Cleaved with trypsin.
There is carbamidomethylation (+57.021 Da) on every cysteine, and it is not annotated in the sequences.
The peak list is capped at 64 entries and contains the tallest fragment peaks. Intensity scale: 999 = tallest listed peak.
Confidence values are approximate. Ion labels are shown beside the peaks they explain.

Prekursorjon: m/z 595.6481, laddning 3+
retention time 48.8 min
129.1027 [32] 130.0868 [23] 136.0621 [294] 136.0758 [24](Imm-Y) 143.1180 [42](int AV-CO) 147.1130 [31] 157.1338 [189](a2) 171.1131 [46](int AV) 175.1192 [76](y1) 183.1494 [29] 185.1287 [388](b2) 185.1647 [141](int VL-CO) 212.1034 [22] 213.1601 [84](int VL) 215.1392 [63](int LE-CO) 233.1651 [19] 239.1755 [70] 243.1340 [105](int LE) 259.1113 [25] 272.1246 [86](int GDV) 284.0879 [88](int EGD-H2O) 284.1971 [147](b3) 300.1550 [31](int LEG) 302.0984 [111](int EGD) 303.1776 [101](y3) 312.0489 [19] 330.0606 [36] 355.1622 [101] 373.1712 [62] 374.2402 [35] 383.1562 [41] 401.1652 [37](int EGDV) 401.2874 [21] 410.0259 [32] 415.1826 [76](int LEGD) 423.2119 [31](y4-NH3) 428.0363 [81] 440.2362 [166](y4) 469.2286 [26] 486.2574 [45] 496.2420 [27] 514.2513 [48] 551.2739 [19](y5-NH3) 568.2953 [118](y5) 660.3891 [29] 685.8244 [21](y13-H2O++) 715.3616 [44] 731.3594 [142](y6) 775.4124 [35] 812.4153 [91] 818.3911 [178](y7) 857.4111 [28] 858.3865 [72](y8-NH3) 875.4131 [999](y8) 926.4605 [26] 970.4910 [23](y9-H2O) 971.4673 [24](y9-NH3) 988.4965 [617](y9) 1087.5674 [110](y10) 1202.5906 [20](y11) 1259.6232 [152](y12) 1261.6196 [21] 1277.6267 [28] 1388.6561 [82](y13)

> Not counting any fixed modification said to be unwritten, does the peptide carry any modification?
None to report.

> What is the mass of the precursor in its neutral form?
Neutral mass: 1783.922 Da; formula: (m/z − 1.00728) × 3.

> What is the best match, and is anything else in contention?
  IAVLEGDVLGSYQHGAR, secure, 99%